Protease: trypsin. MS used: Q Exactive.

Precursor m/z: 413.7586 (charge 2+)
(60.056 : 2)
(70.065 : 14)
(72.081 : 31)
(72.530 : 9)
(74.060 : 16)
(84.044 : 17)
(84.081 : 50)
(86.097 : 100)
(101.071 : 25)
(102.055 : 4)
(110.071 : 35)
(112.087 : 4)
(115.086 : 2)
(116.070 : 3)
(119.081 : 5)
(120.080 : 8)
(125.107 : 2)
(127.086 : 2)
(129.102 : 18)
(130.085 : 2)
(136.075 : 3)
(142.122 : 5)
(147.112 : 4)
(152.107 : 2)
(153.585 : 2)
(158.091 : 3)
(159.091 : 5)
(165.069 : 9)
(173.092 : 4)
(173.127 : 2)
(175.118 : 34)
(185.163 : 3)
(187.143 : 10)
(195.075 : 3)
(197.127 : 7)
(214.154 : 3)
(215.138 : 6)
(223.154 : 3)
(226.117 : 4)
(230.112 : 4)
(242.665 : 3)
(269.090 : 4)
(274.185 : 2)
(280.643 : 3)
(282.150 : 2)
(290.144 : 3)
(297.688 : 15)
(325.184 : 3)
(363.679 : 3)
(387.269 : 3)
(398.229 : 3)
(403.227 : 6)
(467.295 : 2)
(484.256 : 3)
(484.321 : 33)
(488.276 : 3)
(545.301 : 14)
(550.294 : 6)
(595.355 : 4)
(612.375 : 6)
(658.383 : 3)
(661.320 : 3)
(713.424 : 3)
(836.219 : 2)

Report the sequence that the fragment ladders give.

Precursor (2+) at m/z 413.7586: neutral mass 825.503 Da.

y fragments, read from the C-terminus, starting with one water and one proton (19.018):
y1 175.118: +156.100 = R
y2 274.185: +99.067 = V
y3 387.269: +113.084 = L/I
y4 484.321: +97.052 = P
y5 612.375: +128.054 = Q
y6 713.424: +101.049 = T
The last y ion falls 113.09 short of MH+, which corresponds to L/I

The sequence assigned to this spectrum is LTQPLVR, and its computed mass is 825.507 Da. The mass differences alone cannot distinguish L from I.

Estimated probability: 0.99
Peak labels:
70.065 immonium P
72.081 immonium V
74.060 immonium T
84.044 immonium Q-NH3
86.097 immonium L/I
101.071 immonium Q
112.087 immonium R-NH3
158.091 y1-NH3
175.118 y1
187.143 a2
197.127 b2-H2O
215.138 b2
226.117 QP internal
230.112 TQ internal
242.665 y4²⁺
274.185 y2
325.184 b3-H2O
387.269 y3
467.295 y4-NH3
484.321 y4
595.355 y5-NH3
612.375 y5
713.424 y6